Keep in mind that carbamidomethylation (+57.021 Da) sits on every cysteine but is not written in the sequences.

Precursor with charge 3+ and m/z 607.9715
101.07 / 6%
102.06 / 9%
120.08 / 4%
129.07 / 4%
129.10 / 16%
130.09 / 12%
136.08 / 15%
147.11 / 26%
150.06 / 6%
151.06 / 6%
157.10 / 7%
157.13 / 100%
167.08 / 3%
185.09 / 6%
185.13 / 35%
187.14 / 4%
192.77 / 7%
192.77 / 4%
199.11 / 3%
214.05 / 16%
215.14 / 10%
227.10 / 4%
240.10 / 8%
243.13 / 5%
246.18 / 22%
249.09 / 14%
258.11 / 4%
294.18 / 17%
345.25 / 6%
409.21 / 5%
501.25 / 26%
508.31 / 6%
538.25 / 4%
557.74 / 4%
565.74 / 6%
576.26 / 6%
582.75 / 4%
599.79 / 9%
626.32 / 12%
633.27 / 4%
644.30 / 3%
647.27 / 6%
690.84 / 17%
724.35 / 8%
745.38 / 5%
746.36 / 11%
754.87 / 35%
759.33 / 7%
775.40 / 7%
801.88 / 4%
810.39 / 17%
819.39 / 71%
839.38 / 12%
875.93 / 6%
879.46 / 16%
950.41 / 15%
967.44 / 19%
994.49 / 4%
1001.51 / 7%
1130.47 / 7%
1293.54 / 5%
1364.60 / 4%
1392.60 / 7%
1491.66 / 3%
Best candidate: ALEQETRDGGQEYVVK (99%)
Mods: none
Precursor error: +1.2 ppm
Bond coverage: 11 of 15
Protein: Periplakin (PPL, O60437)
Taxon: Homo sapiens
Annotated peaks: 147.11 y1; 246.18 y2; 345.25 y3; 508.31 y4; 879.46 y8; 994.49 y9; 626.32 y11^2; 690.84 y12^2; 754.87 y13^2; 819.39 y14^2; 875.93 y15^2; 185.13 b2; 129.10 y1-H2O; 130.09 y1-NH3; 746.36 y13-NH3^2; 810.39 y14-H2O^2; 157.13 a2; 215.14 internal-LE-CO; 240.10 internal-EQ-H2O; 243.13 internal-LE; 258.11 internal-EQ; 101.07 imm. Q; 102.06 imm. E; 136.08 imm. Y

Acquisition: The sample was obtained from Homo sapiens. Sample details: material: saliva; clinical group: healthy; fraction: 6. The digest was prepared with trypsin. Ions fragmented via HCD.